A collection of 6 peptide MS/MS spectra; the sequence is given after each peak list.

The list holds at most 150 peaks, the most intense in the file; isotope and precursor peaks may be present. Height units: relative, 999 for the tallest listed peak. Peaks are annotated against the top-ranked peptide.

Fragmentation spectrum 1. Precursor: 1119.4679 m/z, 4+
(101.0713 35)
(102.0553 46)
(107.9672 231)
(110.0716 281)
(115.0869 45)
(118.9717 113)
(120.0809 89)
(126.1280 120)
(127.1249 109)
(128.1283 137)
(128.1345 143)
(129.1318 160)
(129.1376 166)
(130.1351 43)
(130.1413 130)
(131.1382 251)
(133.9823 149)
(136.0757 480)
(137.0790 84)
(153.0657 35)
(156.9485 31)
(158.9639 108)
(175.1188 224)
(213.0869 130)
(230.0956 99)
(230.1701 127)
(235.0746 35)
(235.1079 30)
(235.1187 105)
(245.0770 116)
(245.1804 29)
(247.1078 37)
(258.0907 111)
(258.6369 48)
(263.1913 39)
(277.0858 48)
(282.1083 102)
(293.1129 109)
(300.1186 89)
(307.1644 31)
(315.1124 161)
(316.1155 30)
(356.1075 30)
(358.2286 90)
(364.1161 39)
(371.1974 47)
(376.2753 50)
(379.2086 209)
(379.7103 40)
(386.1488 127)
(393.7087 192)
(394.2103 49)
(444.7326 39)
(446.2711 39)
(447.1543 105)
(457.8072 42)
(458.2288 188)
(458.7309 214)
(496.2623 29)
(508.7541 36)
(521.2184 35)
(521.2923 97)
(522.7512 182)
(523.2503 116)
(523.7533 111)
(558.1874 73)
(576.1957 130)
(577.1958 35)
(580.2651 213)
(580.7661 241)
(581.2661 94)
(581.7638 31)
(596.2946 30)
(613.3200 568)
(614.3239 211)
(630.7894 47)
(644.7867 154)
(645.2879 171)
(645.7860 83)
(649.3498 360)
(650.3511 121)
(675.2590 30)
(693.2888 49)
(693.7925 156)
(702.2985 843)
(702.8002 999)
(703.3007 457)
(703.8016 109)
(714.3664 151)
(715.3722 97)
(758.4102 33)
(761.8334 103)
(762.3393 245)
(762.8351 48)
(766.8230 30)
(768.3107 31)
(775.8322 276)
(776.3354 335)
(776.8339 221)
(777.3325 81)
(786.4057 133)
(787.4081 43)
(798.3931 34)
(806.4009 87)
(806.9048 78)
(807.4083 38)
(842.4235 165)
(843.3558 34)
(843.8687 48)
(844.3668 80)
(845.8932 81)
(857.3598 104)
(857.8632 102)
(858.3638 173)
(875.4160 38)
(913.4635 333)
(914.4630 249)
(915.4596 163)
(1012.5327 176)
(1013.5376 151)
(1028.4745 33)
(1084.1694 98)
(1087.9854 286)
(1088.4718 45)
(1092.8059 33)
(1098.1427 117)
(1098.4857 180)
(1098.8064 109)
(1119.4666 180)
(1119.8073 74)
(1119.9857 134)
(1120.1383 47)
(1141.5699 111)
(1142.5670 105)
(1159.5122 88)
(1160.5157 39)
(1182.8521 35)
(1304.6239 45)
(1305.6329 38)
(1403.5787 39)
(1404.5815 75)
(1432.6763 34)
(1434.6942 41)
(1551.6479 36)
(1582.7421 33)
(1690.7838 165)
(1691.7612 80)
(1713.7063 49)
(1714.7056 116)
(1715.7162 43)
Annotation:
101.0713	Imm-Q
102.0553	Imm-E
110.0716	Imm-H
120.0809	Imm-F
126.1280	reporter ion
127.1249	reporter ion
128.1283	reporter ion
128.1345	reporter ion
129.1318	reporter ion
129.1376	reporter ion
130.1351	reporter ion
130.1413	reporter ion
131.1382	reporter ion
136.0757	Imm-Y
137.0790	Imm-Y M+1
175.1188	y1
213.0869	PD internal
230.0956	PC[Carbamidomethyl]-CO internal
230.1701	cleaved tag
235.0746	SM[Oxidation] internal
235.1079	AY internal
235.1187	PH internal
245.0770	ED internal
258.0907	PC[Carbamidomethyl] internal
258.6369	y4^2
277.0858	M[Oxidation]E internal
282.1083	PDS-H2O internal
293.1129	EY internal
300.1186	PDS internal
307.1644	y5^2
315.1124	PC[Carbamidomethyl]G internal
316.1155	PC[Carbamidomethyl]G internal M+1
358.2286	b1
364.1161	SM[Oxidation]E internal
379.2086	y3
386.1488	PC[Carbamidomethyl]GA internal
393.7087	b4^2
394.2103	b4^2 M+1
447.1543	PDSM[Oxidation] internal
458.2288	b5^2
458.7309	b5^2 M+1
521.2923	b2
522.7512	b6^2
523.2503	b6^2 M+1
523.7533	b6^2 M+2
576.1957	PDSM[Oxidation]E internal
577.1958	PDSM[Oxidation]E internal M+1
580.2651	b7^2
580.7661	b7^2 M+1
581.2661	b7^2 M+2
581.7638	b7^2 M+3
596.2946	y5-NH3
613.3200	y5
614.3239	y5 M+1
644.7867	b8^2
645.2879	y17^3
649.3498	b3
650.3511	b3 M+1
693.2888	b9-H2O^2
693.7925	b9-NH3^2
702.2985	b9^2
702.8002	b9^2 M+1
703.3007	b9^2 M+2
703.8016	b9^2 M+3
714.3664	y6
715.3722	y6 M+1
758.4102	a4
766.8230	b10-H2O^2
775.8322	b10^2
776.3354	b10^2 M+1
776.8339	b10^2 M+2
777.3325	b10^2 M+3
786.4057	b4
787.4081	b4 M+1
842.4235	y7
857.3598	b11^2
857.8632	b11^2 M+1
858.3638	b11^2 M+2
913.4635	y8
914.4630	y8 M+1
915.4596	y8 M+2
1012.5327	y9
1013.5376	y9 M+1
1141.5699	y10
1142.5670	y10 M+1
1159.5122	b7
1160.5157	b7 M+1
1403.5787	b9
1404.5815	b9 M+1
1713.7063	b11
1714.7056	b11 M+1
1715.7162	b11 M+2
First choice: [TMT6plex]-QYQHEEDEDFYPDSM[Oxidation]EYSDEPC[Carbamidomethyl]GAYEVAQTPHGFR selected as M+3 - probable
Modified residues: a TMT 6/10/11-plex tag on the N-terminus, oxidation on M15 and carbamidomethylation on C22
Molecular formula: C191[13C]4H268N47[15N]O70S2
Residues the ladder does not order: P12-S18, D19-Y25, G33-F34

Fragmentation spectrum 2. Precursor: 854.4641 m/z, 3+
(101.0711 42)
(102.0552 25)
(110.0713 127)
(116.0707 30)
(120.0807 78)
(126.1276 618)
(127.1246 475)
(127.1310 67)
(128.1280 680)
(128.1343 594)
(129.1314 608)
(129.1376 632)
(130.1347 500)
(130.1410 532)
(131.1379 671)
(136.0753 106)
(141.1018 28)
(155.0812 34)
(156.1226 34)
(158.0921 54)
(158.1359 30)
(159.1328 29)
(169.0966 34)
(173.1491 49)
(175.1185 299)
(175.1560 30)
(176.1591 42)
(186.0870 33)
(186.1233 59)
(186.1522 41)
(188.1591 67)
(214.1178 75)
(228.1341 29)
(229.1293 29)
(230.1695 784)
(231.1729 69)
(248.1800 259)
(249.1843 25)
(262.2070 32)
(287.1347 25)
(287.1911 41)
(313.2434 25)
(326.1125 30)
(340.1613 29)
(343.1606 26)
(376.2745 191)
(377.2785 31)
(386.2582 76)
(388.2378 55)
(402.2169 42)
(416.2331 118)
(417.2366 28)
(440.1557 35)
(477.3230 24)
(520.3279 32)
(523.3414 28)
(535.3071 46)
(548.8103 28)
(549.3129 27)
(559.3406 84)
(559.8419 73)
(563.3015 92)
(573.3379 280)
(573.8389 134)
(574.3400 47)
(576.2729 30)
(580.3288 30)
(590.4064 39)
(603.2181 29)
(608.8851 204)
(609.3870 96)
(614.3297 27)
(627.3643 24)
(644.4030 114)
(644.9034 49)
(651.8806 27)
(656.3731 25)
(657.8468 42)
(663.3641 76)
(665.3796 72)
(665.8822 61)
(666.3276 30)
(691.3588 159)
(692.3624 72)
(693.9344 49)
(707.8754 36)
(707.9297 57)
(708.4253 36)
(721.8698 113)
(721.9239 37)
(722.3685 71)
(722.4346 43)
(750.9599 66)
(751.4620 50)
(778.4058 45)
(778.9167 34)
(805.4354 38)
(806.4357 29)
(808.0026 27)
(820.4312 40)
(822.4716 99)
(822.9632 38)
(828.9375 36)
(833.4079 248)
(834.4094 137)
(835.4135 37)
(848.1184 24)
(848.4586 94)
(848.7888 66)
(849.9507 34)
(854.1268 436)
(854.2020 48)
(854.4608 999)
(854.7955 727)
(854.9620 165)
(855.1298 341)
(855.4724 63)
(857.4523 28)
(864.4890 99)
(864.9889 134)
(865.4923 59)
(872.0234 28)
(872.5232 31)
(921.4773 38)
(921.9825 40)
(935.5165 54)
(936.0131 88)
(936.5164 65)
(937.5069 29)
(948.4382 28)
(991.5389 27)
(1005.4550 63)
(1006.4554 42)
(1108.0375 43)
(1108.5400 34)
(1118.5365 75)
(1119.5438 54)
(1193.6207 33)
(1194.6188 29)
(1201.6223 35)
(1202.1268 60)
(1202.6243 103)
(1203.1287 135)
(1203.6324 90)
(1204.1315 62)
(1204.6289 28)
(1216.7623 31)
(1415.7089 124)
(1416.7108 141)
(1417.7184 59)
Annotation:
101.0711	Imm-Q
102.0552	Imm-E
120.0807	Imm-F
126.1276	reporter ion
127.1246	reporter ion
127.1310	reporter ion
128.1280	reporter ion
128.1343	reporter ion
129.1314	reporter ion
129.1376	reporter ion
130.1347	reporter ion
130.1410	reporter ion
131.1379	reporter ion
158.0921	y1-NH3
175.1185	y1
230.1695	cleaved tag
231.1729	cleaved tag M+1
287.1347	y2-NH3
287.1911	b1
388.2378	a2
416.2331	b2
417.2366	b2 M+1
535.3071	a3
563.3015	b3
573.3379	b6^2
573.8389	b6^2 M+1
574.3400	b6^2 M+2
576.2729	y5
656.3731	b8-H2O^2
663.3641	a4
665.3796	b8^2
665.8822	b8^2 M+1
691.3588	b4
692.3624	b4 M+1
721.9239	b9^2
833.4079	y8
834.4094	y8 M+1
835.4135	y8 M+2
848.1184	parent-H2O^3
848.4586	parent-NH3^3
848.7888	parent-NH3^3 M+1
854.1268	parent^3
854.4608	parent^3 M+1
854.7955	parent^3 M+2
855.1298	parent^3 M+3
864.4890	b12^2
864.9889	b12^2 M+1
865.4923	b12^2 M+2
935.5165	y16^2
936.0131	y16^2 M+1
936.5164	y16^2 M+2
948.4382	y9
1005.4550	y10
1006.4554	y10 M+1
1118.5365	y11
1119.5438	y11 M+1
1415.7089	y14
1416.7108	y14 M+1
1417.7184	y14 M+2
First choice: [TMT6plex]-GEFQPK[TMT6plex]PSILGDSGISGQER selected as M+1 - secure
Modified residues: a TMT 6/10/11-plex tag on the N-terminus and a TMT 6/10/11-plex tag on K6
Molecular formula: C106[13C]8H184N28[15N]2O36
Residues the ladder does not order: P5-K6, P7-S8, S13-I15, S16-E19

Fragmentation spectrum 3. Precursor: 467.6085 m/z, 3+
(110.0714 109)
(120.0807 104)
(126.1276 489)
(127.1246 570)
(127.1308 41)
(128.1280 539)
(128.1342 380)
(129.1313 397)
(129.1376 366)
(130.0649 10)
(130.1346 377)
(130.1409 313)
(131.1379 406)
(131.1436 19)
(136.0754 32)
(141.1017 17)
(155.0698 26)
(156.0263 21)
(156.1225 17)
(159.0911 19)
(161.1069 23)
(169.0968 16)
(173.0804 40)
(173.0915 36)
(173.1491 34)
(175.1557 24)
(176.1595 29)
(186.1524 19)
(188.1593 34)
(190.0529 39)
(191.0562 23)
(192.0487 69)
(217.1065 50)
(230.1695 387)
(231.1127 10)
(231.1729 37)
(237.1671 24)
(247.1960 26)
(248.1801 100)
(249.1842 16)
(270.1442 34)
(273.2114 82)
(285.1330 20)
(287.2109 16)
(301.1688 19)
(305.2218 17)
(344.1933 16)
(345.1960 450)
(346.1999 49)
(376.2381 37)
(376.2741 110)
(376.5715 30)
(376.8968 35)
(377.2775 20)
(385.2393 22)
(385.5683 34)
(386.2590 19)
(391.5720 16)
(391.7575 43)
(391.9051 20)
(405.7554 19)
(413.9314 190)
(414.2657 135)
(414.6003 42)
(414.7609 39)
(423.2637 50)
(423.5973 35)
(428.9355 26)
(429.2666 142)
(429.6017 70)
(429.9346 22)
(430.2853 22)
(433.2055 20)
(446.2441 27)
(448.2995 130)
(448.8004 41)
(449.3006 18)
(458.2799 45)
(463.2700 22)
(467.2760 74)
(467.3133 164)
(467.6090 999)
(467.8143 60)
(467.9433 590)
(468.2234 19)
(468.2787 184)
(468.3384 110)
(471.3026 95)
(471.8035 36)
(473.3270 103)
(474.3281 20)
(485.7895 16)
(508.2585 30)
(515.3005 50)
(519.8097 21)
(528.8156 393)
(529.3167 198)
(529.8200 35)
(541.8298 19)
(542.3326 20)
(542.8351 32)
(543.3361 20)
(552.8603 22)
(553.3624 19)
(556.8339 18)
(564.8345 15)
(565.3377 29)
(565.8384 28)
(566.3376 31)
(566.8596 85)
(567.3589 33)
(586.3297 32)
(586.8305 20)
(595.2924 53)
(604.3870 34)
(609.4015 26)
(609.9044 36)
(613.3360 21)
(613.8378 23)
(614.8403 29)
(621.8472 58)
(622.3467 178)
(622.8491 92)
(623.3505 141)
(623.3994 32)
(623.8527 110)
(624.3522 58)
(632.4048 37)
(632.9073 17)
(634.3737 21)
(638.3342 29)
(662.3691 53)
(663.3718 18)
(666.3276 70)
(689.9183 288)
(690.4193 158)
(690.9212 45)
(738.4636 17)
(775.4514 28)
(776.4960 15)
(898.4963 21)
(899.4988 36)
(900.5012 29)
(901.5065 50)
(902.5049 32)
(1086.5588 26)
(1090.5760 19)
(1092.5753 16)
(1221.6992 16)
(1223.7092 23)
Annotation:
120.0807	Imm-F
126.1276	reporter ion
127.1246	reporter ion
127.1308	reporter ion
128.1280	reporter ion
128.1342	reporter ion
129.1313	reporter ion
129.1376	reporter ion
130.1346	reporter ion
130.1409	reporter ion
131.1379	reporter ion
131.1436	reporter ion
156.0263	y1
230.1695	cleaved tag
231.1729	cleaved tag M+1
345.1960	b1
346.1999	b1 M+1
430.2853	a2
458.2799	b2
463.2700	y6-H2O^2
467.6090	parent^3
467.9433	parent^3 M+1
468.2787	parent^3 M+2
515.3005	b3
519.8097	y7-H2O^2
528.8156	y7^2
529.3167	y7^2 M+1
529.8200	y7^2 M+2
566.8596	b6^2
567.3589	b6^2 M+1
623.3994	b7^2
634.3737	a4
662.3691	b4
663.3718	b4 M+1
775.4514	b5
First choice: [TMT6plex]-DIGFIK[TMT6plex]LD with a sodium ion in place of a proton (+21.982 Da); the site is not settled - probable

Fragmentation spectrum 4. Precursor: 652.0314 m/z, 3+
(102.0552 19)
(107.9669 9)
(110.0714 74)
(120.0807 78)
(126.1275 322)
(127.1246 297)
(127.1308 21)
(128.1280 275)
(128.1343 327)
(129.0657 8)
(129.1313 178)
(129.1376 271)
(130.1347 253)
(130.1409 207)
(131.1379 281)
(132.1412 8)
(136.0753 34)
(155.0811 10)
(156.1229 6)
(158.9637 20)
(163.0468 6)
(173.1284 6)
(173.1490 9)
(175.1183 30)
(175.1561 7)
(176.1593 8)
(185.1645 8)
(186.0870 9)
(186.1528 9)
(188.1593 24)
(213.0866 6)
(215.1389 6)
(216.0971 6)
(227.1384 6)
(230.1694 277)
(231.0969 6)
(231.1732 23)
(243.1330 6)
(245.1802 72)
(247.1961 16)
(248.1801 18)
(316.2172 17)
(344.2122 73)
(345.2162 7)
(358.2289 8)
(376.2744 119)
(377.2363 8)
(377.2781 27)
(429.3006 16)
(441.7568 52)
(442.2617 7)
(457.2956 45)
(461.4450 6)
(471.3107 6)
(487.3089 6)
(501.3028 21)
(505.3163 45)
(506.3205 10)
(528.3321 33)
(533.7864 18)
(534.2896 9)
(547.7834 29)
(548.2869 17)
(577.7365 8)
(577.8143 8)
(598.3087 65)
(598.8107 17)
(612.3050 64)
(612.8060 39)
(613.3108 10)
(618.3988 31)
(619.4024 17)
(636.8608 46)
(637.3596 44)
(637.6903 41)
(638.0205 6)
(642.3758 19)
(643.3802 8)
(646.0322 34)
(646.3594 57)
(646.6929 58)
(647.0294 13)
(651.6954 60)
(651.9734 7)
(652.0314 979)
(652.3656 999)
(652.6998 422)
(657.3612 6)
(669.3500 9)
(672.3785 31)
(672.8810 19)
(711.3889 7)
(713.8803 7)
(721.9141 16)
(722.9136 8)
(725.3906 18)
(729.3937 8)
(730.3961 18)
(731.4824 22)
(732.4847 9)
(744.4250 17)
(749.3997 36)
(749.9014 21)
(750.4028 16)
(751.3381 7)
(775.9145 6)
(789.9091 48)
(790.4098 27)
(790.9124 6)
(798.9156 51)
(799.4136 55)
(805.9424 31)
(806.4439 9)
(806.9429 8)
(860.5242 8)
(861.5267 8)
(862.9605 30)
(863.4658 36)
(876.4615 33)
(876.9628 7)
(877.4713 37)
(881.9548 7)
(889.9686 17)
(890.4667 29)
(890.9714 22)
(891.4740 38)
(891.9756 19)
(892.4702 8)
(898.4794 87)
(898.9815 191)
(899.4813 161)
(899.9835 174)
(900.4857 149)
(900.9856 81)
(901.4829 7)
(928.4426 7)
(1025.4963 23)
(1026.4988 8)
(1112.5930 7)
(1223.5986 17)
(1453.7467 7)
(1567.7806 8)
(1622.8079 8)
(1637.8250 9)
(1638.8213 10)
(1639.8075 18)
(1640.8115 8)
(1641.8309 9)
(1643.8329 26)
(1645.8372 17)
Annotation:
102.0552	Imm-E
126.1275	reporter ion
127.1246	reporter ion
127.1308	reporter ion
128.1280	reporter ion
128.1343	reporter ion
129.1313	reporter ion
129.1376	reporter ion
130.1347	reporter ion
130.1409	reporter ion
131.1379	reporter ion
132.1412	reporter ion M+1
230.1694	cleaved tag
231.1732	cleaved tag M+1
316.2172	a1
344.2122	b1
345.2162	b1 M+1
376.2744	y1
377.2781	y1 M+1
429.3006	a2
457.2956	b2
487.3089	y2-H2O
505.3163	y2
506.3205	y2 M+1
528.3321	b3
618.3988	y3
619.4024	y3 M+1
642.3758	b4
643.3802	b4 M+1
646.0322	parent-H2O^3
646.3594	parent-NH3^3
646.6929	parent-NH3^3 M+1
647.0294	parent-NH3^3 M+2
652.0314	parent^3
652.3656	parent^3 M+1
652.6998	parent^3 M+2
713.8803	y10^2
731.4824	y4
732.4847	y4 M+1
749.3997	y11^2
749.9014	y11^2 M+1
750.4028	y11^2 M+2
805.9424	y12^2
806.4439	y12^2 M+1
806.9429	y12^2 M+2
860.5242	y5
861.5267	y5 M+1
1112.5930	y7
1223.5986	b9
First choice: [TMT6plex]-NLANTVTEEILEK[TMT6plex] with a sodium ion in place of a proton (+21.982 Da) (unlocalised) - probable

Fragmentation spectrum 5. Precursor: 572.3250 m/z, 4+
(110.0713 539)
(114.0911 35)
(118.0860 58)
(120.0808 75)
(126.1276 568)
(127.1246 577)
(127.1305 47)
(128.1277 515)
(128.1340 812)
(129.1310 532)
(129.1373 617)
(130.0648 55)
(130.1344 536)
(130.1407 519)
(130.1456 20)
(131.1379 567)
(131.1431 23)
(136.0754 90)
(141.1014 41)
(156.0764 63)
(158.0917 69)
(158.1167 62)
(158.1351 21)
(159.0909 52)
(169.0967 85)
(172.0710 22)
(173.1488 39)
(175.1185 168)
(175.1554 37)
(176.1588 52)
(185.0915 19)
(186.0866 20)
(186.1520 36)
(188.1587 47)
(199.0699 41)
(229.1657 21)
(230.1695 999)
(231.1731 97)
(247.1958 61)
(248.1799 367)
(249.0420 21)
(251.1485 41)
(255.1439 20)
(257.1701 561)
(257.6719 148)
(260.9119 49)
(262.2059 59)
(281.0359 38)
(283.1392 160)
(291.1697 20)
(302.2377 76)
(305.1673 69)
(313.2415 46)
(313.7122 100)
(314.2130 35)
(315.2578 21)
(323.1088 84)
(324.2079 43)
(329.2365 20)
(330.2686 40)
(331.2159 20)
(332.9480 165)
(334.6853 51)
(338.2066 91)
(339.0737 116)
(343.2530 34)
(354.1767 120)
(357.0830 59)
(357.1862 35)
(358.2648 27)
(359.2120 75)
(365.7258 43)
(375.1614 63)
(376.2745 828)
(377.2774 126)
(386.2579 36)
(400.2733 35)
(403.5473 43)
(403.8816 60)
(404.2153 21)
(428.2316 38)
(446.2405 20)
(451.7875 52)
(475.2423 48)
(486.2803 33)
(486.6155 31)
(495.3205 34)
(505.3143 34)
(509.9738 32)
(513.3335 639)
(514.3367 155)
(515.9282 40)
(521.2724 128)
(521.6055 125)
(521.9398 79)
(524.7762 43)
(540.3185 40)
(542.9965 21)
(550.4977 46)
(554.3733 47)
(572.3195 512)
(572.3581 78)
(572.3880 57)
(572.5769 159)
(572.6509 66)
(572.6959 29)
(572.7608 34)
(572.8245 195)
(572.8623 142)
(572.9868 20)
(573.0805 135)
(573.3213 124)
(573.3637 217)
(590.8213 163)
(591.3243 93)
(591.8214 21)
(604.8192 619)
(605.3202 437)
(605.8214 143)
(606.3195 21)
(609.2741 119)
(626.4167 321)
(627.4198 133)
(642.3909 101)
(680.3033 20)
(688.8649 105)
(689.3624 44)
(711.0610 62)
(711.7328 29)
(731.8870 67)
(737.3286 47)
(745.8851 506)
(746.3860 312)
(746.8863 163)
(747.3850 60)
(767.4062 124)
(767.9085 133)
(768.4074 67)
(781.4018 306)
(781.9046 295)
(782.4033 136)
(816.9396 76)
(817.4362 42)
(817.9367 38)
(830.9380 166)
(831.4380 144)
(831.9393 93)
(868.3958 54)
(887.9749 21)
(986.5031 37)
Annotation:
110.0713	Imm-H
126.1276	reporter ion
127.1246	reporter ion
127.1305	reporter ion
128.1277	reporter ion
128.1340	reporter ion
129.1310	reporter ion
129.1373	reporter ion
130.1344	reporter ion
130.1407	reporter ion
130.1456	reporter ion
131.1379	reporter ion
131.1431	reporter ion
141.1014	PA-CO internal
158.0917	AN-CO internal
169.0967	PA internal
172.0710	GN internal
186.0866	AN internal
230.1695	cleaved tag
231.1731	cleaved tag M+1
251.1485	LH internal
257.1701	y2^2
257.6719	y2^2 M+1
283.1392	PAN internal
313.7122	y3^2
314.2130	y3^2 M+1
331.2159	a1
354.1767	PANA internal
358.2648	y1-H2O
359.2120	b1
376.2745	y1
377.2774	y1 M+1
428.2316	b2-H2O
446.2405	b2
495.3205	y2-H2O
513.3335	y2
514.3367	y2 M+1
604.8192	b7^2
605.3202	b7^2 M+1
605.8214	b7^2 M+2
606.3195	b7^2 M+3
609.2741	b3
626.4167	y3
627.4198	y3 M+1
680.3033	b4
688.8649	b9^2
689.3624	b9^2 M+1
737.3286	b5
745.8851	b10^2
746.3860	b10^2 M+1
746.8863	b10^2 M+2
747.3850	b10^2 M+3
781.4018	b11^2
781.9046	b11^2 M+1
782.4033	b11^2 M+2
830.9380	b12^2
831.4380	b12^2 M+1
831.9393	b12^2 M+2
First choice: [TMT6plex]-ESM[Dioxidation]AGNK[TMT6plex]PANAVLHK[TMT6plex] - probable
Modified residues: a TMT 6/10/11-plex tag on the N-terminus, dioxidation on M3, a TMT 6/10/11-plex tag on K7 and a TMT 6/10/11-plex tag on K15
Molecular formula: C90[13C]12H171N24[15N]3O29S
Residues the ladder does not order: N6-K7, P8-A9

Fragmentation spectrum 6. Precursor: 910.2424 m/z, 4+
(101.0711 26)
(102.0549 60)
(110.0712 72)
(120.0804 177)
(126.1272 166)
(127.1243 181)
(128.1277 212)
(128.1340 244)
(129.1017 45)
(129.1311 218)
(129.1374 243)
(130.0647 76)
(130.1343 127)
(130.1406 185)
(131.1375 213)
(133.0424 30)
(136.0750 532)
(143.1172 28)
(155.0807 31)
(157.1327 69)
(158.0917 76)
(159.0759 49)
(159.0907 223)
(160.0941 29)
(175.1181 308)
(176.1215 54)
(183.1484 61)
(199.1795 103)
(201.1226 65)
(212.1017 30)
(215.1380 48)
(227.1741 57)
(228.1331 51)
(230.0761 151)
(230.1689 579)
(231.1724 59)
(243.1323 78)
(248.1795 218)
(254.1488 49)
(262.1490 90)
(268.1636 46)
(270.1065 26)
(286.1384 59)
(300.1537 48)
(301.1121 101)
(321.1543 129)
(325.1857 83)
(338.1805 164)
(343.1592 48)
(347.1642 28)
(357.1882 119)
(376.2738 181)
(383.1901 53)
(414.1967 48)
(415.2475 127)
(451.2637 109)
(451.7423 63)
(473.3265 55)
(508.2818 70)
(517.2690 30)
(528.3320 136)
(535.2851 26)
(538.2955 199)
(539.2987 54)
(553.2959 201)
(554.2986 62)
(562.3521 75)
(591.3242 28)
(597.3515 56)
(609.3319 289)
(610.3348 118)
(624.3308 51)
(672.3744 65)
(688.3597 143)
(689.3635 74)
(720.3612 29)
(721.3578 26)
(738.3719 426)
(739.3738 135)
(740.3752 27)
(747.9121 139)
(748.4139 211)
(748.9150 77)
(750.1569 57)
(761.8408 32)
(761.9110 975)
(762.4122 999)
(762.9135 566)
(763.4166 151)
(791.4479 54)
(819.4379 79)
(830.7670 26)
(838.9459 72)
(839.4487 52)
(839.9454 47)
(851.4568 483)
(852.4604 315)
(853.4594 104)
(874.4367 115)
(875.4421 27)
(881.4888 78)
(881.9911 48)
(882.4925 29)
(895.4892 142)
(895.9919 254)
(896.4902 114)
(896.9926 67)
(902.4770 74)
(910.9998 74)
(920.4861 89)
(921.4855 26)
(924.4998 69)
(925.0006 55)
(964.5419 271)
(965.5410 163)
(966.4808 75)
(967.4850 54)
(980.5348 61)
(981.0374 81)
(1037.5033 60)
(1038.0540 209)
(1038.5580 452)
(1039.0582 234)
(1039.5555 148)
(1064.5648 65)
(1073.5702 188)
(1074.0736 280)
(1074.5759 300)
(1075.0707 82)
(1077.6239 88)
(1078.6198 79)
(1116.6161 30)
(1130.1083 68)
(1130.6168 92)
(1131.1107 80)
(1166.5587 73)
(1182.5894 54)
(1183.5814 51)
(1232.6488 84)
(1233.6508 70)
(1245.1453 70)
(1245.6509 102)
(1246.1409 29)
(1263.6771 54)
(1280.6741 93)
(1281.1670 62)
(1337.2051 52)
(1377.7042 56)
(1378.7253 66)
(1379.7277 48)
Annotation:
101.0711	Imm-Q
102.0549	Imm-E
126.1272	reporter ion
127.1243	reporter ion
128.1277	reporter ion
128.1340	reporter ion
129.1311	reporter ion
129.1374	reporter ion
130.1343	reporter ion
130.1406	reporter ion
131.1375	reporter ion
133.0424	Imm-C(cam)
136.0750	Imm-Y
155.0807	PG internal
158.0917	y1-NH3
159.0759	AS internal
159.0907	Imm-W
160.0941	Imm-W M+1
175.1181	y1
176.1215	y1 M+1
199.1795	LL-CO internal
201.1226	SI internal
215.1380	LE-CO internal
227.1741	LL internal
228.1331	GIG internal
230.1689	cleaved tag
231.1724	cleaved tag M+1
243.1323	LE internal
268.1636	PGI internal
286.1384	GLD internal
300.1537	LDA internal
321.1543	y2-NH3
325.1857	PGIG internal
338.1805	y2
415.2475	b2
451.2637	y3
528.3320	b3
538.2955	y4
539.2987	y4 M+1
553.2959	PGIGLD internal
554.2986	PGIGLD internal M+1
591.3242	y5-H2O
609.3319	y5
610.3348	y5 M+1
688.3597	b4
689.3635	b4 M+1
720.3612	y6-H2O
721.3578	y6-H2O M+1
738.3719	y6
739.3738	y6 M+1
740.3752	y6 M+2
761.9110	b8^2
762.4122	b8^2 M+1
762.9135	b8^2 M+2
763.4166	b8^2 M+3
838.9459	b10^2
839.4487	b10^2 M+1
839.9454	b10^2 M+2
851.4568	y7
852.4604	y7 M+1
853.4594	y7 M+2
874.4367	b5
875.4421	b5 M+1
895.4892	b11^2
895.9919	b11^2 M+1
896.4902	b11^2 M+2
896.9926	b11^2 M+3
964.5419	y8
965.5410	y8 M+1
980.5348	b13^2
981.0374	y18^2
1037.5033	b6
1038.0540	b14^2
1038.5580	b14^2 M+1
1039.0582	b14^2 M+2
1039.5555	b14^2 M+3
1064.5648	b15-H2O^2
1073.5702	b15^2
1074.0736	b15^2 M+1
1074.5759	b15^2 M+2
1075.0707	b15^2 M+3
1077.6239	y9
1078.6198	y9 M+1
1130.1083	b16^2
1130.6168	b16^2 M+1
1131.1107	b16^2 M+2
1245.1453	b18^2
1245.6509	b18^2 M+1
1263.6771	y11
1280.6741	b19^2
1281.1670	b19^2 M+1
1337.2051	b20^2
1378.7253	y12
1379.7277	y12 M+1
First choice: [TMT6plex]-GQIC[Carbamidomethyl]WYQK[TMT6plex]PGIGLDAIN[Deamidated]DALLLEASIYR selected as M+1 - probable
Modified residues: a TMT 6/10/11-plex tag on the N-terminus, carbamidomethylation on C4, a TMT 6/10/11-plex tag on K8 and deamidation on N17
Molecular formula: C160[13C]8H264N38[15N]2O47S
Residues the ladder does not order: G1-Q2, Q7-K8, P9-G10, G12-L13

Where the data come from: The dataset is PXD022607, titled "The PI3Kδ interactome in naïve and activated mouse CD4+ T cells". The origin of the sample is Mus musculus. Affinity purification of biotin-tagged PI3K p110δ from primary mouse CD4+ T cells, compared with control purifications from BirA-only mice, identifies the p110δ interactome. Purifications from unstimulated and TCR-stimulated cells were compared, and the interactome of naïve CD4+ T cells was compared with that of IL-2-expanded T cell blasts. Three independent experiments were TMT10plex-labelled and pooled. Sample conditions: material: CD4+ T cell blasts; extract: streptavidin affinity purification; mixed: p110δ-AviTag vs control pull-down, unstimulated vs TCR-stimulated. Digestion protease: trypsin. The measurements used Q Exactive Plus as the mass spectrometer and HCD for fragmentation.